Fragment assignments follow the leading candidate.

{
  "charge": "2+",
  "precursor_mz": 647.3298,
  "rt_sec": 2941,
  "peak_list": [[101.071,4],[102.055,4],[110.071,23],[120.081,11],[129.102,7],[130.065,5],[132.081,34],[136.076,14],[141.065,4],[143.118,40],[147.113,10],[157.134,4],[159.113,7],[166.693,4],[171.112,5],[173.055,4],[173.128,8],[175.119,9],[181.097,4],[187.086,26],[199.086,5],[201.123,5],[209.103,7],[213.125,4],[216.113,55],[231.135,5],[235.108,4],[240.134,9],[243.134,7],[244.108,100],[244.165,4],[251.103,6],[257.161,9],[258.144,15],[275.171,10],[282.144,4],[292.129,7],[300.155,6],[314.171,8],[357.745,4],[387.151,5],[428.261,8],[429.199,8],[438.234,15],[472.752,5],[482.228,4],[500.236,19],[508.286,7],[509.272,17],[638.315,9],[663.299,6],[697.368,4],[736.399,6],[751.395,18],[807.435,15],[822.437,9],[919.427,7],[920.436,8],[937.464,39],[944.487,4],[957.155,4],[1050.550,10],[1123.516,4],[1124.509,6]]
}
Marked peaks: y1 = 147.113, y2 = 275.171, y3 = 438.234, y4 = 509.272, y5 = 638.315, y6 = 751.395, y7 = 822.437, y8 = 937.464, y9 = 1050.550, b2 = 244.108, y1-H2O = 129.102, y2-H2O = 257.161, y2-NH3 = 258.144, y8-NH3 = 920.436, a2 = 216.113, internal-AY = 235.108, internal-LE = 243.134, internal-YQ = 292.129, internal-IN[Deamidated]A = 300.155, internal-ALE = 314.171, internal-N[Deamidated]ALE = 429.199, immonium Q = 101.071, immonium E = 102.055, immonium Y = 136.076
Interpretation: GWIN[Deamidated]ALEAYQK
ID confidence: 99%
Could also be: none
Mods: deamidation on N4 | Error: +3.8 ppm | Organism: Homo sapiens | Order not fixed by the main ion series: G1-W2

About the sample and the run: Sample organism: Homo sapiens. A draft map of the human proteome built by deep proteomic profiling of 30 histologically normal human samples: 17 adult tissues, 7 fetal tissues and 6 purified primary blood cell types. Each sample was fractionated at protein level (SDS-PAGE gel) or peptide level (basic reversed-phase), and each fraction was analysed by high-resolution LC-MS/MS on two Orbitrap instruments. For these spectra the fragmentation method was HCD.